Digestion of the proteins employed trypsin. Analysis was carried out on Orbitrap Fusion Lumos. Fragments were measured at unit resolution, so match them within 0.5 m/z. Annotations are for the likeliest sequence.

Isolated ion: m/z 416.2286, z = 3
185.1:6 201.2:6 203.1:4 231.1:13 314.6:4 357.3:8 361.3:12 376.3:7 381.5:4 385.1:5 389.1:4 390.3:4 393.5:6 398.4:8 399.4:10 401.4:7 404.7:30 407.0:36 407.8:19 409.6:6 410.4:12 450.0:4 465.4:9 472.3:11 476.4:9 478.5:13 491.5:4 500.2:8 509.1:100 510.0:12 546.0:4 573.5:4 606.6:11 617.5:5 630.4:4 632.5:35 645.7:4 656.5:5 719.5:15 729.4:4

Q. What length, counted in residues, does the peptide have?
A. Length: 11 residues.

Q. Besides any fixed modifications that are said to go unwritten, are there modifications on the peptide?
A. Yes, specifically oxidation on M8.

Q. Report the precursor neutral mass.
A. Mass (neutral) 1245.664 Da, computed as (m/z − 1.00728) × 3.

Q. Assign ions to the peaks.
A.
y4+: 478.5
y7++: 401.4
y8++: 465.4
y9++: 509.1
b2+: 231.1
a2+: 203.1
p-H2O+++: 410.4

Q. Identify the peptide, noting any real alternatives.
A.
1. DDSKPLLM[+15.9949]AIK: high

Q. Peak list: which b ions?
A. b2.

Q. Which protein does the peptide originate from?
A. Cytochrome b5 heme-binding domain-containing protein (SELMODRAFT_19427, D8RRN4), residues 14 to 24 (not unique: other genes encoding it, 1).

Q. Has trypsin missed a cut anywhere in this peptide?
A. None were missed.

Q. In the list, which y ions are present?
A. y4, y7, y8 and y9.